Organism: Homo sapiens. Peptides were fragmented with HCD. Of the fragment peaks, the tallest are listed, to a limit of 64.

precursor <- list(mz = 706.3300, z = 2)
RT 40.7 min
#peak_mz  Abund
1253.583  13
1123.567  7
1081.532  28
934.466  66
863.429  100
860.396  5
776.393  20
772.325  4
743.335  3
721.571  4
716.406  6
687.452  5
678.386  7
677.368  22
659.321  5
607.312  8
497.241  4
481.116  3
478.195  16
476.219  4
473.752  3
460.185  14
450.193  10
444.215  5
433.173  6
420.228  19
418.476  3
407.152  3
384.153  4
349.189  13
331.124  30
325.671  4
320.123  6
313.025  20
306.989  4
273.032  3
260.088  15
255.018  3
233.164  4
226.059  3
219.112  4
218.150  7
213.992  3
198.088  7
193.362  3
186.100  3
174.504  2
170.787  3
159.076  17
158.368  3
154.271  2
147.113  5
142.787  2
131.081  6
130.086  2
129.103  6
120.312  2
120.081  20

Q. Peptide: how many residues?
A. Its length is 14 residues.

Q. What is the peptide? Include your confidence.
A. ASGDFASVQEAMAK 99%

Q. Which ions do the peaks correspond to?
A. 863.429 (y8), 934.466 (y9), 331.124 (b4), 1081.532 (y10), 120.081 (immonium F), 776.393 (y7), 420.228 (y4), 159.076 (b2), 478.195 (b5), 260.088 (int SGD), 460.185 (b5-H2O), 1253.583 (y12), 349.189 (y3), 218.150 (y2), 198.088 (b3-H2O), 129.103 (y1-H2O), 320.123 (int GDF), 131.081 (a2), 659.321 (y6-H2O), 147.113 (y1), 219.112 (int FA), 130.086 (y1-NH3)